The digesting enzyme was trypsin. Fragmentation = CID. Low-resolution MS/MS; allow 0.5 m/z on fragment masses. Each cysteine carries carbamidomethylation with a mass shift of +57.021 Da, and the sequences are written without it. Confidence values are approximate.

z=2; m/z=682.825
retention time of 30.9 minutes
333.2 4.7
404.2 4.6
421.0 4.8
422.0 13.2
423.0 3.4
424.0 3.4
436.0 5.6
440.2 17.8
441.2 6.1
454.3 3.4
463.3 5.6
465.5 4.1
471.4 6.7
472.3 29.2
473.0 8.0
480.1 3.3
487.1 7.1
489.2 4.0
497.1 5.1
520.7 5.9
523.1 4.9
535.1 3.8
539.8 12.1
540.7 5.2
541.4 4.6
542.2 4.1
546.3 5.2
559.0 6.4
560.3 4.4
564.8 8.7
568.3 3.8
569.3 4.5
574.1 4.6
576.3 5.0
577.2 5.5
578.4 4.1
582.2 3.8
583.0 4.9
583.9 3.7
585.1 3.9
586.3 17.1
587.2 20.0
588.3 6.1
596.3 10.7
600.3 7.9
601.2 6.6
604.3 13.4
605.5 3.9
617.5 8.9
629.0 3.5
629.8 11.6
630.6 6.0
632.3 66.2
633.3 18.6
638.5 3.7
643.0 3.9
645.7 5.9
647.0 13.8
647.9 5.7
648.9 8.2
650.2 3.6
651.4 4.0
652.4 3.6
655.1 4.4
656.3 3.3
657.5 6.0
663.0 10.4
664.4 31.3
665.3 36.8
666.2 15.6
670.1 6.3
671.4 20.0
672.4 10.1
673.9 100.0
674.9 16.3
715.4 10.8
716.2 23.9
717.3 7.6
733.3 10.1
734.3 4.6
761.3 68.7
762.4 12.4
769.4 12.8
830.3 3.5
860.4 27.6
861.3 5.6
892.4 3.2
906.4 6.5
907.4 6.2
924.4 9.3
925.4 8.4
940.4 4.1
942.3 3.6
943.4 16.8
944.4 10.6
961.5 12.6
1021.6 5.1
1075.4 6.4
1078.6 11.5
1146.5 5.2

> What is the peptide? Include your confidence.
FAANTVEPSDGTR (prob. 0.99)

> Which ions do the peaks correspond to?
y3: 333.2
y6: 632.3
y7: 761.3
y8: 860.4
y9: 961.5
y11: 1146.5
b4: 404.2
b6: 604.3
b7: 733.3
y9-H2O: 943.4
b6-H2O: 586.3
b6-NH3: 587.2
b7-H2O: 715.4
b7-NH3: 716.2
a6: 576.3
precursor-H2O++: 673.9
b6-NH3 M+1: 588.3
y6 M+1: 633.3
b7-NH3 M+1: 717.3
b7 M+1: 734.3
y7 M+1: 762.4
y8 M+1: 861.3